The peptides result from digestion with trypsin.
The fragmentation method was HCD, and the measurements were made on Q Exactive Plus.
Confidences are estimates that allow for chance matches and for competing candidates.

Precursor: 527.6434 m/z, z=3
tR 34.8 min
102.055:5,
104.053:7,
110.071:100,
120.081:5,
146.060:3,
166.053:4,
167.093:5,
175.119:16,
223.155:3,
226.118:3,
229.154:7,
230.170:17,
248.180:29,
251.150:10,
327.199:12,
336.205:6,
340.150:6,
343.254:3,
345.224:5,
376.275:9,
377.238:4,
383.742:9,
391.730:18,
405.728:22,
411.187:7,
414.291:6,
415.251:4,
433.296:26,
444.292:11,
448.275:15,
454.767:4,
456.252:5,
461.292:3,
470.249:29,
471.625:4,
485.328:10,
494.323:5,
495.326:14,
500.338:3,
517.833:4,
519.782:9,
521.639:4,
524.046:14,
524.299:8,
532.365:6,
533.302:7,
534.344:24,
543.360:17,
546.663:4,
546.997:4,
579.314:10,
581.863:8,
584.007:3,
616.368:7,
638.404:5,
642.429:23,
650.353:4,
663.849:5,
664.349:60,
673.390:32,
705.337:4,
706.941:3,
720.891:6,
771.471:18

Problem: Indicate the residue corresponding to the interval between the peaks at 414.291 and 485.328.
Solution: It works out to 71.037, which fits alanine (A) (residue mass 71.037).

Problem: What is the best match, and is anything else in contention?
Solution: [TMT6plex]-IAAMGHEVVVAVR (prob. 0.99)

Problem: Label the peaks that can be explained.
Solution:
mz,ion
175.12,y_1
345.22,y_3
444.29,y_4
543.36,y_5
642.43,y_6
771.47,y_7
454.77,y_8(2+)
343.25,b_1
414.29,b_2
485.33,b_3
616.37,b_4
673.39,b_5
405.73,b_6(2+)
470.25,b_7(2+)
519.78,b_8(2+)
377.24,y_7-18(2+)
521.64,p-18(3+)
102.06,E immonium
104.05,M immonium
110.07,H immonium
230.17,tag ion